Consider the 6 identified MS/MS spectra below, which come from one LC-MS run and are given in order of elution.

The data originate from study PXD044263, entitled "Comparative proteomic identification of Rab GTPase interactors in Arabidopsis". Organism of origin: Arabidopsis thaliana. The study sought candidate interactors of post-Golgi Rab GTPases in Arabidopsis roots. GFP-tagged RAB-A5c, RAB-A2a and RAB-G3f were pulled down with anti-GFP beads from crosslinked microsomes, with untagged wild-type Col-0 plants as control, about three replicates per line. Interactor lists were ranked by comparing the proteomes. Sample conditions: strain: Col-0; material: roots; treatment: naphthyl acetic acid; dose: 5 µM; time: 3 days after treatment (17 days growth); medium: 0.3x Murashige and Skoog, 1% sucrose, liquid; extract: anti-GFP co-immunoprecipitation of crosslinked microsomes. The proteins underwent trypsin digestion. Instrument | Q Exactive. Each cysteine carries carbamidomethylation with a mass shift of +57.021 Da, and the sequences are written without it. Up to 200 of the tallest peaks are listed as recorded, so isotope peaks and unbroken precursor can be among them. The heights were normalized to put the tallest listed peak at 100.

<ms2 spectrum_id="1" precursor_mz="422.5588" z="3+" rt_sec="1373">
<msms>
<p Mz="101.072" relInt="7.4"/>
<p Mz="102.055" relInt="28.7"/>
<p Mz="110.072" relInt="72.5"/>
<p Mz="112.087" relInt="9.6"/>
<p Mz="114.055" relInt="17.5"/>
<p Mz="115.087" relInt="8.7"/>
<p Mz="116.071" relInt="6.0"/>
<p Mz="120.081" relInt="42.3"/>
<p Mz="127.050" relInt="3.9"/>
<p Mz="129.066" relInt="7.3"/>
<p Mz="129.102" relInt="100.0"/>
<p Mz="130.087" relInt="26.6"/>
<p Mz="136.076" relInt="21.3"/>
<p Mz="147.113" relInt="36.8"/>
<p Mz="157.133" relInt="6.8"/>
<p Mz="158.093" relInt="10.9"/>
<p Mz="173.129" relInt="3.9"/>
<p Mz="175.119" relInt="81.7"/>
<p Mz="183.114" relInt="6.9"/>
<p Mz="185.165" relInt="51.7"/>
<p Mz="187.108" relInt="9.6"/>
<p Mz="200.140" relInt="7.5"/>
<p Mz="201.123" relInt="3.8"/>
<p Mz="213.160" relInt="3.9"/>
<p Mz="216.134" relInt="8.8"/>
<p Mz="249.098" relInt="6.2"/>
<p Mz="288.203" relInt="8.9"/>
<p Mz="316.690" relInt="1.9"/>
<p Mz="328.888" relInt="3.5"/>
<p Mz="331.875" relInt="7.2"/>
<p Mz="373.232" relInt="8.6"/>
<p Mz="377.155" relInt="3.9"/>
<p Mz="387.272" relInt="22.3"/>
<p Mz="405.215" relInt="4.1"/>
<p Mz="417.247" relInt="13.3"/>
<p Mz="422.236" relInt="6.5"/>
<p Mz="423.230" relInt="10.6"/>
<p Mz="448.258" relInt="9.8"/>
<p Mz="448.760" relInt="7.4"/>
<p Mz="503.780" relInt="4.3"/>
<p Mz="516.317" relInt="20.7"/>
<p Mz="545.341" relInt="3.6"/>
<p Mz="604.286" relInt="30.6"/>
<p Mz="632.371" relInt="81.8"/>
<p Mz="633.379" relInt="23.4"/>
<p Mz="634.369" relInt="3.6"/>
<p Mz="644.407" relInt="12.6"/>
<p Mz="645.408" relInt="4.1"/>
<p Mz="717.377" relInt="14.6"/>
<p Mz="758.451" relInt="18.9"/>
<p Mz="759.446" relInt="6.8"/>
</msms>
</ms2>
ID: (ac)-AEQHNKEVIR
Assignment confidence: very high
Peak labels:
y1	175.119
y2	288.203
y3	387.272
y4	516.317
y5	644.407
y6	758.451
y7^2+	448.258
b1	114.055
y1-NH3	158.093
y8-NH3^2+	503.780
immonium Q	101.072
immonium E	102.055
immonium H	110.072
immonium R-NH3	112.087
y7^2+ iso1	448.760
y5 iso1	645.408

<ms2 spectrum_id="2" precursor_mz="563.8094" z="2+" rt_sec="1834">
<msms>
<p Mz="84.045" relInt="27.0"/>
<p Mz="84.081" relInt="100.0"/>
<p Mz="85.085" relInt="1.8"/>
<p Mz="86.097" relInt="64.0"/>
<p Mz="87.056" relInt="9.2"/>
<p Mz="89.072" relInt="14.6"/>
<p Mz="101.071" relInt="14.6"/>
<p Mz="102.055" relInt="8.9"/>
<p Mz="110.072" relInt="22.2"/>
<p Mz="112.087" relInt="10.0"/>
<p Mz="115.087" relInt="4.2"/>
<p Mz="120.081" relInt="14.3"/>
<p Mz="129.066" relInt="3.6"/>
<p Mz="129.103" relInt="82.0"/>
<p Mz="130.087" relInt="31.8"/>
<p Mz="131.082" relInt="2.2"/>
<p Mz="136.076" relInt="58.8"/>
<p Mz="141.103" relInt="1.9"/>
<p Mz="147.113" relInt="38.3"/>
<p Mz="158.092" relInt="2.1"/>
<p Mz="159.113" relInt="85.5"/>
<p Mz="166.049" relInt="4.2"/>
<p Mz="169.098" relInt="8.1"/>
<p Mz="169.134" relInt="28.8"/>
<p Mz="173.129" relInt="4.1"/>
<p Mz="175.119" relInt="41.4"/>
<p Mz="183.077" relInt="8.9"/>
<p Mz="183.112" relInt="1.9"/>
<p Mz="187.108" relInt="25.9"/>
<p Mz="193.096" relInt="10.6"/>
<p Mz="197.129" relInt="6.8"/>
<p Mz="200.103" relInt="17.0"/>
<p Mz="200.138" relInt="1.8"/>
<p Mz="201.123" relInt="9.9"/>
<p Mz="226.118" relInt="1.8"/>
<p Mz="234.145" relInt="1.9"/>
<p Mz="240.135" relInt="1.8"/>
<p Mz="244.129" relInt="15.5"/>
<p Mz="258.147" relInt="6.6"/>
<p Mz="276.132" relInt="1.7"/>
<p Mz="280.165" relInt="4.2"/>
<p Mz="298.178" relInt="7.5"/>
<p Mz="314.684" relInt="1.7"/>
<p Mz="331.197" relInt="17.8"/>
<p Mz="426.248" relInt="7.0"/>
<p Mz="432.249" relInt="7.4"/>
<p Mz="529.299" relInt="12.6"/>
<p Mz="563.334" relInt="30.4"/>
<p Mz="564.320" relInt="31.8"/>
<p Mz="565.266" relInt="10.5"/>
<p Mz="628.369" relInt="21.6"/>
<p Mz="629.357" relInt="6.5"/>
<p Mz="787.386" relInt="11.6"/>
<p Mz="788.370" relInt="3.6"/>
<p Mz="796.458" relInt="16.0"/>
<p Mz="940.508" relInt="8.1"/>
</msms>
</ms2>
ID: SVGSPAPVTPSK
Assignment confidence: very high
Peak labels:
y1	147.113
y2	234.145
y3	331.197
y4	432.249
y6	628.369
y6^2+	314.684
y8	796.458
y10	940.508
b2	187.108
b3	244.129
y1-H2O	129.103
y1-NH3	130.087
b2-H2O	169.098
b3-H2O	226.118
a2	159.113
int PVT-H2O	280.165
int PVT	298.178
immonium K-NH3	84.081
immonium K-NH3 iso1	85.085

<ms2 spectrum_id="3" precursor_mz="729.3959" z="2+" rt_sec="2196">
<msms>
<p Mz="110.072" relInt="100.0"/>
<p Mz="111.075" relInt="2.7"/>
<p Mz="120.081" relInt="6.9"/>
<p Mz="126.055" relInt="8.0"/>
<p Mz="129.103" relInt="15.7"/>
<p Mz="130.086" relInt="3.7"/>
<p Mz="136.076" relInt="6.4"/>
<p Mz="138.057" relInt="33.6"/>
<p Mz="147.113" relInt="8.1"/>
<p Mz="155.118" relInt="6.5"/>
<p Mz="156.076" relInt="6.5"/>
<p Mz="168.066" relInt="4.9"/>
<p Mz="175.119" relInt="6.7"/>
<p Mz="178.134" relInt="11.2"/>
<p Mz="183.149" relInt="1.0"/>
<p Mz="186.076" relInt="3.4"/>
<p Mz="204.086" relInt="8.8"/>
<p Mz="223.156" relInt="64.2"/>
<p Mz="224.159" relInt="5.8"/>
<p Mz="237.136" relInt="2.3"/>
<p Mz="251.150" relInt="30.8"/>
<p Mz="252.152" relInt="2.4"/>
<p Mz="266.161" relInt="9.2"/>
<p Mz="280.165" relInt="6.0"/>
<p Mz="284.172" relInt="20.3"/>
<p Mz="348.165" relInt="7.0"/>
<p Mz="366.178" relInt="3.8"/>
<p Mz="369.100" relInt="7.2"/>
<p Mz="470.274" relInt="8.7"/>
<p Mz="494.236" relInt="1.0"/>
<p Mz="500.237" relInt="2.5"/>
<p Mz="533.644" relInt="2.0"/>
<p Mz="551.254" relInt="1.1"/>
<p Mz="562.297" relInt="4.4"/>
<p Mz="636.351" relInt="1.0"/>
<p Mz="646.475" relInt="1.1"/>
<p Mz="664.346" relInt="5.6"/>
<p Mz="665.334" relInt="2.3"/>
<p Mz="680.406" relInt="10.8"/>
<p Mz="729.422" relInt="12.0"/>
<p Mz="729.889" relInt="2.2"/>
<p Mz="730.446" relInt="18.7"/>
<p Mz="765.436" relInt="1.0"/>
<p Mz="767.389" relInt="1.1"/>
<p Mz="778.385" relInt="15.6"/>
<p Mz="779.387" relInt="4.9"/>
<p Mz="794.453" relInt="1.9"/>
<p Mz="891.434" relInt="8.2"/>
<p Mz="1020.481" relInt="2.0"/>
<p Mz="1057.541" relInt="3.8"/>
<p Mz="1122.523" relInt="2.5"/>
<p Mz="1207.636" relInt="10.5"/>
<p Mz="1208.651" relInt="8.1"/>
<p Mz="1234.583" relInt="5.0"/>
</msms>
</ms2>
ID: HIDQGINPISVHK
Assignment confidence: very high
Peak labels:
y1	147.113
y2	284.172
y4	470.274
y6	680.406
y7	794.453
y11	1207.636
b2	251.150
b3	366.178
b4	494.236
b5	551.254
b6	664.346
b7	778.385
y1-H2O	129.103
y1-NH3	130.086
y2-H2O	266.161
b3-H2O	348.165
b10-H2O	1057.541
a2	223.156
a6	636.351
int VH	237.136
immonium H	110.072
immonium H iso1	111.075
a2 iso1	224.159
b2 iso1	252.152
b7 iso1	779.387

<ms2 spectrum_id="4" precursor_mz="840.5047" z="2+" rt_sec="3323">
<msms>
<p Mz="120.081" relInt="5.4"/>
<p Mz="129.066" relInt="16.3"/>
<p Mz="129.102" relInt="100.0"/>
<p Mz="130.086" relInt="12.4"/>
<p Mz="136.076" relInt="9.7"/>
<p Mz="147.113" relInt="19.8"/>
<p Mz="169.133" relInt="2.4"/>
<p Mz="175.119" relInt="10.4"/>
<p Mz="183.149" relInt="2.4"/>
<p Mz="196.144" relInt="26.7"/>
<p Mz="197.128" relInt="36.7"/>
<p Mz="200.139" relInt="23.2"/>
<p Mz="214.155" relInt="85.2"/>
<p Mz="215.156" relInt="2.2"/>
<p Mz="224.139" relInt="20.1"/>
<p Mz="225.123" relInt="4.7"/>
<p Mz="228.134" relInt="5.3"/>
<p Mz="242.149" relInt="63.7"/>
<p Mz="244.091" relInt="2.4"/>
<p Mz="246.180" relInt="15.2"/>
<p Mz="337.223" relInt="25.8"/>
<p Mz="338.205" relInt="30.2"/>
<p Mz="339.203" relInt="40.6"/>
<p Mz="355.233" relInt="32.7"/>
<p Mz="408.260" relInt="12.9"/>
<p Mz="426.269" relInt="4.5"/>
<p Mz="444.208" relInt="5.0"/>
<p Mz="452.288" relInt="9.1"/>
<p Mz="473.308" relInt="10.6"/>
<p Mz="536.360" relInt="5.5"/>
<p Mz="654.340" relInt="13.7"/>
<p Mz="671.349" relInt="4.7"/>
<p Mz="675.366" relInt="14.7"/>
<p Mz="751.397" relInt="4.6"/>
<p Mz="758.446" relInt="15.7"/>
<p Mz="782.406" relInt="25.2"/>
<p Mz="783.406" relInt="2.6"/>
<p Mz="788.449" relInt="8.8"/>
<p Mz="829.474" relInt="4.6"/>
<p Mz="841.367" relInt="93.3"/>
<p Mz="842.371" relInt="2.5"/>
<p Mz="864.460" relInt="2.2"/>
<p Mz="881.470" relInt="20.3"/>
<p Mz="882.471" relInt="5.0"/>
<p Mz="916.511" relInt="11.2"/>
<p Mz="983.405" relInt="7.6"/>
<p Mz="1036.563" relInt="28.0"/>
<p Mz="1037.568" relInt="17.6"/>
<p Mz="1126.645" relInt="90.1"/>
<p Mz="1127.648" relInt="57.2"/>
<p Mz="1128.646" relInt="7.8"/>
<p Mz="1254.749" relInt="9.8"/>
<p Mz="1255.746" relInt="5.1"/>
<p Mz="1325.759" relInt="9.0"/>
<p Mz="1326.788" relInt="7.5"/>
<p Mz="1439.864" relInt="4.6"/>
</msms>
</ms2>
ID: QILAKPIQLSDQVVK
Assignment confidence: very high
Peak labels:
y1	147.113
y2	246.180
y4	473.308
y6	675.366
y7	788.449
y8	916.511
y10	1126.645
y11	1254.749
b2	242.149
b3	355.233
b4	426.269
y1-H2O	129.102
y1-NH3	130.086
b2-H2O	224.139
b2-NH3	225.123
b3-H2O	337.223
b3-NH3	338.205
b4-H2O	408.260
b5-H2O	536.360
b14-H2O^2+	758.446
a2	214.155
int AK	200.139
int QV	228.134
int DQ	244.091
int PIQ	339.203
int QLSD	444.208
int PIQL	452.288
int PIQLSD	654.340
a2 iso1	215.156
y10 iso1	1127.648
y10 iso2	1128.646
y11 iso1	1255.746

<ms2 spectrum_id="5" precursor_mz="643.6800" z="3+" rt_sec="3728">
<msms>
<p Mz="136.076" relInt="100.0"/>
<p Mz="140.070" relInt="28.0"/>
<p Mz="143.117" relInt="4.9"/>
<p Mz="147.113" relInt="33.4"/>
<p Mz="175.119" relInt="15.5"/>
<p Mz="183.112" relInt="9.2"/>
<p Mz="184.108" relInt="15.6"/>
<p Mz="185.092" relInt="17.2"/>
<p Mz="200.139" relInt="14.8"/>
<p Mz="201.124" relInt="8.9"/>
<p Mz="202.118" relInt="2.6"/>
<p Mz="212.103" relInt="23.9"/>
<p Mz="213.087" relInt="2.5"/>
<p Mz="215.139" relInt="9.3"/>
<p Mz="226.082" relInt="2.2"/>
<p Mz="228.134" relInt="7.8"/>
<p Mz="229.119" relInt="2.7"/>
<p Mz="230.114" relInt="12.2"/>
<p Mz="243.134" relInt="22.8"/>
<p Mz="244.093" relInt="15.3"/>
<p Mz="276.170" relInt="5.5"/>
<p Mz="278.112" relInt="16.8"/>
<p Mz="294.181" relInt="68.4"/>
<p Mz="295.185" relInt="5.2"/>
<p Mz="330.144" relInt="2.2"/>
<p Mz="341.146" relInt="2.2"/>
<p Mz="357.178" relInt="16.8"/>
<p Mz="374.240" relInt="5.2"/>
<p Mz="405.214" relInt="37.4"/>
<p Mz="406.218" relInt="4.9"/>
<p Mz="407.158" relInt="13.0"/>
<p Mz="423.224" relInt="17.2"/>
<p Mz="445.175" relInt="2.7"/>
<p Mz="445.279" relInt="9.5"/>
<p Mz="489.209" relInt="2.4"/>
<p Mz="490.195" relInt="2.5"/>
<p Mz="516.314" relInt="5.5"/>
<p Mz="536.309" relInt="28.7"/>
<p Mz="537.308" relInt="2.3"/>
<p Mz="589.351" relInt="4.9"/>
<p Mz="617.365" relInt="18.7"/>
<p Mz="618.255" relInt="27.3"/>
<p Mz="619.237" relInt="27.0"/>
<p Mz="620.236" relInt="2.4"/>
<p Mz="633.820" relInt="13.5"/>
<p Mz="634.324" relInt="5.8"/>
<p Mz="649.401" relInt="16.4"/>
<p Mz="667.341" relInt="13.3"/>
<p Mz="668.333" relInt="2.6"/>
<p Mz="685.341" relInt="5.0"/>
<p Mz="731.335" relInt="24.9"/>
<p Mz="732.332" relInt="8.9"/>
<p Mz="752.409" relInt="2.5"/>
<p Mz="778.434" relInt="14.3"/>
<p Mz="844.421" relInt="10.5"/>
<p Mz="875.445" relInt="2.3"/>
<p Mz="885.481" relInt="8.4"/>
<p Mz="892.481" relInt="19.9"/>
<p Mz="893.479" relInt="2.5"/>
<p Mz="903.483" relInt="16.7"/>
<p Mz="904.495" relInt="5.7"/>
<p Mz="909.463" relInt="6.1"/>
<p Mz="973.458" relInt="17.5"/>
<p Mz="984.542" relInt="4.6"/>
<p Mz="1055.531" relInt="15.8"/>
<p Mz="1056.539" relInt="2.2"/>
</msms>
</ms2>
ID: QVVEQTLEVGTQTAANLK
Assignment confidence: high
Peak labels:
y1	147.113
y3	374.240
y4	445.279
y5	516.314
y6	617.365
y9	903.483
b2	228.134
b6	685.341
y9-H2O	885.481
y10-H2O	984.542
y17-NH3^2+	892.481
b6-H2O	667.341
b6-NH3	668.333
b8-H2O	909.463
a2	200.139
int VEQ	357.178
y9 iso1	904.495

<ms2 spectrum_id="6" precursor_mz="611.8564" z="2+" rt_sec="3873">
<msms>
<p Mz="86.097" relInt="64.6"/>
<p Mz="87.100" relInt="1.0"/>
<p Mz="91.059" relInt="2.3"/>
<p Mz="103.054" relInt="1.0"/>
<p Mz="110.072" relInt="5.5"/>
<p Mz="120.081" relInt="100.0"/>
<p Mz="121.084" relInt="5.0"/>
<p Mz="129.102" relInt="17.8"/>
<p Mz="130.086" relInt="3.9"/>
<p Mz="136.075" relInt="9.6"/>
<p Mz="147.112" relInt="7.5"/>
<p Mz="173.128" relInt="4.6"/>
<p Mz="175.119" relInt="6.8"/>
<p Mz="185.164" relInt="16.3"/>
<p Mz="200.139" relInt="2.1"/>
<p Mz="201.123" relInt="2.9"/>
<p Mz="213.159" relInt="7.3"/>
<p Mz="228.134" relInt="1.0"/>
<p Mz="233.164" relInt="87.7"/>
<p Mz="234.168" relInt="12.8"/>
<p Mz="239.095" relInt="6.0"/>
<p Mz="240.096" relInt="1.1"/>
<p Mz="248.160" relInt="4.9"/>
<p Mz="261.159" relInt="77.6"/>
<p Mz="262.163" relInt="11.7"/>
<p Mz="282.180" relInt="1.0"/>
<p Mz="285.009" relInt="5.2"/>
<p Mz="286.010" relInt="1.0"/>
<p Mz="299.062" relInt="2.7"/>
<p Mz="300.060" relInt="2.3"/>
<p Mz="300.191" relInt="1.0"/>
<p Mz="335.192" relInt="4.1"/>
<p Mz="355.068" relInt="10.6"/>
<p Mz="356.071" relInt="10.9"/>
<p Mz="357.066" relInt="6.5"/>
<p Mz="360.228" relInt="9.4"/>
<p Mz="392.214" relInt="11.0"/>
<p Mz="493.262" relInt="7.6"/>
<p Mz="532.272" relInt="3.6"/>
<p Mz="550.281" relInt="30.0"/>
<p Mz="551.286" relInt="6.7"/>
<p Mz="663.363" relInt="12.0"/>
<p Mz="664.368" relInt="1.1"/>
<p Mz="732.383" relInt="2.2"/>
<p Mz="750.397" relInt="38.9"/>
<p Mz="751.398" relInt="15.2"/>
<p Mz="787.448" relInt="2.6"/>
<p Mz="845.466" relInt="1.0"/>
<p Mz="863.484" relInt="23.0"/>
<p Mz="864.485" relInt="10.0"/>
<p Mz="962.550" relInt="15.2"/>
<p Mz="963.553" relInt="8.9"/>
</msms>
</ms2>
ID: FLVISIGTGSTK
Assignment confidence: very high
Peak labels:
y1	147.112
y2	248.160
y3	335.192
y4	392.214
y5	493.262
y6	550.281
y7	663.363
y8	750.397
y9	863.484
y10	962.550
b2	261.159
b3	360.228
y1-H2O	129.102
y1-NH3	130.086
y6-H2O	532.272
y8-H2O	732.383
y9-H2O	845.466
a2	233.164
int IS-CO	173.128
int LV-CO	185.164
int IS	201.123
int LV	213.159
int VIS-H2O	282.180
int VIS	300.191
immonium L/I	86.097
immonium F	120.081
immonium L/I iso1	87.100
immonium F iso1	121.084
a2 iso1	234.168
b2 iso1	262.163
y6 iso1	551.286
y7 iso1	664.368
y8 iso1	751.398
y9 iso1	864.485
y10 iso1	963.553